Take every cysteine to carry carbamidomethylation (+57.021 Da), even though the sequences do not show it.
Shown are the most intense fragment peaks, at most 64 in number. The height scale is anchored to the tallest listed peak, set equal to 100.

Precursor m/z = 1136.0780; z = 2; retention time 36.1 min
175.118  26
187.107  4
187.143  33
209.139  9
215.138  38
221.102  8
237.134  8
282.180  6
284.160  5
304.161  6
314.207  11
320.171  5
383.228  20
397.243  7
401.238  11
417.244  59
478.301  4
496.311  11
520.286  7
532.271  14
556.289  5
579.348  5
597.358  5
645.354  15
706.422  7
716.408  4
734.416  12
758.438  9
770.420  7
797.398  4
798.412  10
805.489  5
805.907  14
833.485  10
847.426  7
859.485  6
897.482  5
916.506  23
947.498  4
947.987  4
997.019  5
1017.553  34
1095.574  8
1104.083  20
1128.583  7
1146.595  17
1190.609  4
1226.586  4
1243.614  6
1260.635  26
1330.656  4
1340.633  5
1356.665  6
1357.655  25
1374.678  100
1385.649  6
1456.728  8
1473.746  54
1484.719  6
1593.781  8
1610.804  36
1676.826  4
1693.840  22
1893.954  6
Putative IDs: {"TIVSLM[Oxidation]HVNNETGTILDLER": "99%"}
Calculated mass: 2270.1576 Da; Matched intensity: 86%; Bond coverage: 17 of 19; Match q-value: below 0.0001; Source protein: cysteine desulfurase (Fjoh_2511, A5FGX3); Location: 157-176; Order taken from the database: T1-I2, L5-M6
Annotated peaks: 175.118 y(1); 304.161 y(2); 417.244 y(3); 532.271 y(4); 645.354 y(5); 758.438 y(6); 859.485 y(7); 916.506 y(8); 1017.553 y(9); 1146.595 y(10); 1260.635 y(11); 1374.678 y(12); 1473.746 y(13); 1610.804 y(14); 805.907 y(14)²⁺; 215.138 b(2); 314.207 b(3); 401.238 b(4); 798.412 b(7); 897.482 b(8); 1128.583 y(10)-H2O; 1243.614 y(11)-NH3; 1356.665 y(12)-H2O; 1357.655 y(12)-NH3; 1456.728 y(13)-NH3; 1593.781 y(14)-NH3; 797.398 y(14)-NH3²⁺; 1693.840 y(15)-CH4SO; 1893.954 y(17)-CH4SO; 383.228 b(4)-H2O; 496.311 b(5)-H2O; 597.358 b(6)-CH4SO; 734.416 b(7)-CH4SO; 833.485 b(8)-CH4SO; 1190.609 b(11)-CH4SO; 187.143 a(2); 770.420 a(7); 1104.083 p-CH4SO²⁺; 187.107 internal-VS; 209.139 internal-HV-CO; 237.134 internal-HV

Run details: Source organism: Flavobacterium johnsoniae UW101. Sample details: strain: UW101; material: soluble fraction; extract: SDS-PAGE gel bands, trypsin digest. Protein cleavage by trypsin. What were the spectra measured on? Orbitrap Fusion Lumos.